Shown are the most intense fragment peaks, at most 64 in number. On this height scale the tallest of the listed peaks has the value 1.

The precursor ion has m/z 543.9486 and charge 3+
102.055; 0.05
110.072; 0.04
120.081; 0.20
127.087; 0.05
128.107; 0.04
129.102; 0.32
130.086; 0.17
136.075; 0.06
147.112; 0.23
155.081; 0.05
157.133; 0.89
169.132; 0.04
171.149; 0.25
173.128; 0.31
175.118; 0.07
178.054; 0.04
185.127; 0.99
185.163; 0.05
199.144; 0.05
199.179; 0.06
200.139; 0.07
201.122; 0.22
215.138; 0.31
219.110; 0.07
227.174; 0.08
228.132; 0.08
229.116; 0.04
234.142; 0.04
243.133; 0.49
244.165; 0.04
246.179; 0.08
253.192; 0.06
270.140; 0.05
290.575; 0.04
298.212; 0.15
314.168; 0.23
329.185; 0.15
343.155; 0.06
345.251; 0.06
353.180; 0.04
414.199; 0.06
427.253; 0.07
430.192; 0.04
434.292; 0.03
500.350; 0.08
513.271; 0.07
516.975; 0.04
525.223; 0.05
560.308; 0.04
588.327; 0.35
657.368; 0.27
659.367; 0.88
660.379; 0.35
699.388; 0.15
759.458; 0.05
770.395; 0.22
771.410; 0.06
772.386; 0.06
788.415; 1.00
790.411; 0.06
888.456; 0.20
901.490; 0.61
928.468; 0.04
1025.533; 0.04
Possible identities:
- VTSLM[+15.9949]GPGVDPHLYK - good, 90%
Modified residues: oxidation on M5; Theoretical neutral mass: 1628.8232 Da; Protein match: Manganese-binding lipoprotein MntA (mntA, O34385); Protein positions: 55-69; Protein's organism: Bacillus subtilis; Observed mass: 1628.824 Da
What each peak is:
| m/z | ion |
|---|---|
| 129.102 | y1-H2O |
| 173.128 | a2 |
| 657.368 | y5 |
| 147.112 | y1 |
| 201.122 | b2 |
| 130.086 | y1-NH3 |
| 329.185 | y5²⁺ |
| 513.271 | y9²⁺ |
| 136.075 | Imm-Y |
| 772.386 | y6 |
| 270.140 | b3-H2O |
| 560.308 | y4 |
| 928.468 | y8 |
| 110.072 | Imm-H |
| 1025.533 | y9 |
Looks chimeric with: ALIEAGADVVK, 2+, precursor 543.31. Ions: b2 185.127, y2 246.179, b3 298.212, b4 427.253, y6 588.327, y7 659.367, y9 901.490

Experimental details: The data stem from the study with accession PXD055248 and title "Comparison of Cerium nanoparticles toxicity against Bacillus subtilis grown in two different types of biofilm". In terms of species, the sample is from Bacillus subtilis. Sample details: strain: NCIB3610. enzyme=trypsin. Run on Q Exactive.